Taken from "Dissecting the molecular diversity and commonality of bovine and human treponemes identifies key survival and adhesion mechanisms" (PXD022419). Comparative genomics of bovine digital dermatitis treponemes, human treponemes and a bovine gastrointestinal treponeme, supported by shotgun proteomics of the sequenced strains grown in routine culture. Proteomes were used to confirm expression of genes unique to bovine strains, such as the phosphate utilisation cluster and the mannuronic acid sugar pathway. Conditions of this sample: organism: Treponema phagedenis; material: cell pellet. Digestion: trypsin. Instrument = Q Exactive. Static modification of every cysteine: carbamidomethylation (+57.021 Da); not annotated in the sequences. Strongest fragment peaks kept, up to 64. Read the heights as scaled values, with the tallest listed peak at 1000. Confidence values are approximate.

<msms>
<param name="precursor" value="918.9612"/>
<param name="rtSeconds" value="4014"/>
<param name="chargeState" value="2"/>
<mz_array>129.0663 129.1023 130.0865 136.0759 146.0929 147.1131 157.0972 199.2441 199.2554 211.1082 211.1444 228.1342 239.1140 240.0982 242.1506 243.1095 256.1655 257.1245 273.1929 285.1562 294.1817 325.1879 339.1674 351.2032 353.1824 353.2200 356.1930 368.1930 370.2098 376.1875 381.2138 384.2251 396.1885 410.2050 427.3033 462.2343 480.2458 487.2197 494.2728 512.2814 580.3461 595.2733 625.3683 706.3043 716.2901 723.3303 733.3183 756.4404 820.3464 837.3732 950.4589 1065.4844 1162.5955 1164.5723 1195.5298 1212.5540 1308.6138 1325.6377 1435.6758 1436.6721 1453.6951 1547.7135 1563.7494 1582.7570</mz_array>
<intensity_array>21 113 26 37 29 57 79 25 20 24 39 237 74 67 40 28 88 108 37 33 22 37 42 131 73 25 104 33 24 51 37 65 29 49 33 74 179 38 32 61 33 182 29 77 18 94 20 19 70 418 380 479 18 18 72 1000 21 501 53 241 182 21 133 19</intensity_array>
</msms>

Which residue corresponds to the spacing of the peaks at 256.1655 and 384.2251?
A gap of 128.0596 fits glutamine (Q), residue mass 128.0586.

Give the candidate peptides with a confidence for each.
#1 GVVQQIFDINQDEGFK - secure, 99%

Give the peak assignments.
129.1023 a2 | 130.0865 y1-NH3 | 147.1131 y1 | 157.0972 b2 | 228.1342 int(VQ) | 242.1506 int(QI) | 243.1095 int(NQ) | 256.1655 b3 | 257.1245 int(QQ) | 294.1817 y2 | 351.2032 y3 | 356.1930 int(VQQ) | 370.2098 int(QQI) | 376.1875 int(IFD) | 384.2251 b4 | 462.2343 y4-H2O | 480.2458 y4 | 494.2728 b5-H2O | 512.2814 b5 | 595.2733 y5 | 625.3683 b6 | 706.3043 y6-NH3 | 723.3303 y6 | 820.3464 y7-NH3 | 837.3732 y7 | 950.4589 y8 | 1065.4844 y9 | 1195.5298 y10-NH3 | 1212.5540 y10 | 1308.6138 y11-NH3 | 1325.6377 y11 | 1435.6758 y12-H2O | 1436.6721 y12-NH3 | 1453.6951 y12 | 1563.7494 y13-H2O

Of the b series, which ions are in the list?
b2, b3, b4, b5 and b6.

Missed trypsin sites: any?
No site was missed.

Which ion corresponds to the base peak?
m/z 1212.5540 = y10; the last 10 residues (FDINQDEGFK), charge 1+.